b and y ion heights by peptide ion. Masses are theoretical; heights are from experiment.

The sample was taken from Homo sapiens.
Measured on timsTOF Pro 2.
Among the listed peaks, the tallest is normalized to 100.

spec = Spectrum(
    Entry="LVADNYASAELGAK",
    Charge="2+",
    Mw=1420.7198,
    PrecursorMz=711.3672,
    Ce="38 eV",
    mass=[275.171,284.197,388.255,399.224,513.267,517.298,588.335,675.367,676.330,746.404,834.399,905.436,909.468,1023.511,1034.479,1138.537,1147.563,1209.575,1308.643],
    intensity=[82.9,69.9,65.0,71.5,43.9,50.4,80.5,53.7,52.8,48.8,16.3,14.6,55.3,69.1,41.5,86.2,67.5,100.0,45.5],
    assignment=["y3","b3","y4","b4","b5","y5","y6","y7","b6","y8","b8","b9","y9","y10","b10","y11","b11","y12","y13"]
)

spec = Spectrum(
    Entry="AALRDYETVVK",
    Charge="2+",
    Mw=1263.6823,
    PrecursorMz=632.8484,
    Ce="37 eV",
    mass=[345.250,446.297,575.340,690.357,738.403,819.400,853.430,920.447,1019.516,1118.584],
    intensity=[82.3,98.2,54.9,41.6,53.1,100.0,43.4,56.6,55.8,37.2],
    assignment=["y3","y4","y5","b6","y6","b7","y7","b8","b9","b10"]
)

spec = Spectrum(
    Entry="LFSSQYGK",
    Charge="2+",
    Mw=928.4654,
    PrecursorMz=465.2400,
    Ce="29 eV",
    mass=[261.160,367.198,495.256,582.288,669.320,726.346,816.389],
    intensity=[35.6,46.4,24.9,37.5,72.4,26.8,100.0],
    assignment=["b2","y3","y4","y5","y6","b6","y7"]
)

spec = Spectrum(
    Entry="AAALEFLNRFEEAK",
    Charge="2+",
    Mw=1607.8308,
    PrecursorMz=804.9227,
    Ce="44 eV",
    mass=[214.119,327.203,347.193,456.245,476.235,603.314,623.304,716.398,893.448,986.542,1006.532,1133.610,1153.600,1262.653,1282.643,1391.695,1395.727,1462.733],
    intensity=[89.3,34.0,67.0,60.2,90.3,100.0,66.0,79.6,36.9,27.2,25.2,48.5,56.3,68.0,8.7,26.2,30.1,62.2],
    assignment=["b3","b4","y3","b5","y4","b6","y5","b7","y7","b9","y8","b10","y9","b11","y10","b12","y11","b13"]
)

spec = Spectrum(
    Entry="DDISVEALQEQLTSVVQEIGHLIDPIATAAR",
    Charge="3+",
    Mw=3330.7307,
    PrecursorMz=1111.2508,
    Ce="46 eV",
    mass=[344.145,431.177,530.246,617.849,659.288,674.391,699.415,730.325,843.409,852.476,902.010,945.526,971.468,996.050,1100.511,1116.621,1146.571,1181.142,1245.172,1259.655,1301.714,1337.232,1401.753,1451.288,1529.733],
    intensity=[41.3,35.9,37.7,100.0,25.8,47.9,73.0,37.7,57.5,35.3,41.9,5.4,41.9,65.9,31.1,31.7,31.1,44.3,40.1,71.2,53.9,25.1,25.1,52.1,27.0],
    assignment=["b3","b4","b5","y12^2","b6","y13^2","y7","b7","b8","y16^2","y17^2","y18^2","b9","y19^2","b10","y21^2","b21^2","y22^2","y23^2","b23^2","y24^2","y25^2","y26^2","y27^2","b14"]
)

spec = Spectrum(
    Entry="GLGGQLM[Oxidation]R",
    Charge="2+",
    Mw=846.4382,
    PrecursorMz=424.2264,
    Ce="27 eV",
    mass=[322.154,413.214,435.238,526.298,563.297,620.318,677.340],
    intensity=[35.5,57.0,40.3,43.0,36.5,22.6,100.0],
    assignment=["y2","b5","y3","b6","y4","y5","y6"]
)

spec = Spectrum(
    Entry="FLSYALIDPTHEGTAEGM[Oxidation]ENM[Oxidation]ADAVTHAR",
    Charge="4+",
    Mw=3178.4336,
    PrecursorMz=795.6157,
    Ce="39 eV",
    mass=[246.156,261.160,348.192,383.215,484.263,582.292,583.331,654.368,695.376,717.809,769.395,840.432,987.468,1029.934,1121.588,1128.984,1243.040,1263.544],
    intensity=[100.0,73.5,9.2,80.6,78.6,53.1,53.1,26.5,27.5,96.9,58.2,49.0,42.8,52.1,67.3,54.1,65.3,71.4],
    assignment=["y2","b2","b3","y3","y4","b5","y5","y6","b6","y13^2","y7","y8","y9","y19^2","b10","y21^2","y23^2","b23^2"]
)

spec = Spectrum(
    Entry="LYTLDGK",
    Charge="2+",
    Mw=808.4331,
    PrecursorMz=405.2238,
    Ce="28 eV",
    mass=[204.134,319.161,432.245,533.293,696.356],
    intensity=[95.7,6.5,92.8,100.0,57.6],
    assignment=["y2","y3","y4","y5","y6"]
)

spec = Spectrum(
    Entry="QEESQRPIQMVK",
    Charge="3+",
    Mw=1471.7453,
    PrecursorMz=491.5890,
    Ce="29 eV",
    mass=[246.181,377.222,436.263,484.743,500.292,505.280,543.808,548.773,608.329,618.364,663.827,672.851,715.417,758.343,871.518,968.480,1086.609],
    intensity=[8.7,44.3,73.9,62.6,56.5,100.0,93.1,72.2,95.7,54.8,75.6,57.4,74.8,47.8,9.6,42.6,31.3],
    assignment=["y2","y3","y7^2","b8^2","y8^2","y4","y9^2","b9^2","y10^2","y5","b11^2","y11^2","y6","b6","y7","b8","y9"]
)

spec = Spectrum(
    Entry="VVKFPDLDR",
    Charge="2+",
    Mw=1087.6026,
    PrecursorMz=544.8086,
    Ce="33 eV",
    mass=[327.239,403.230,474.307,518.257,615.310,686.387,762.378,890.473,989.541],
    intensity=[25.5,27.1,53.8,21.9,100.0,4.4,56.6,43.8,29.5],
    assignment=["b3","y3","b4","y4","y5","b6","y6","y7","y8"]
)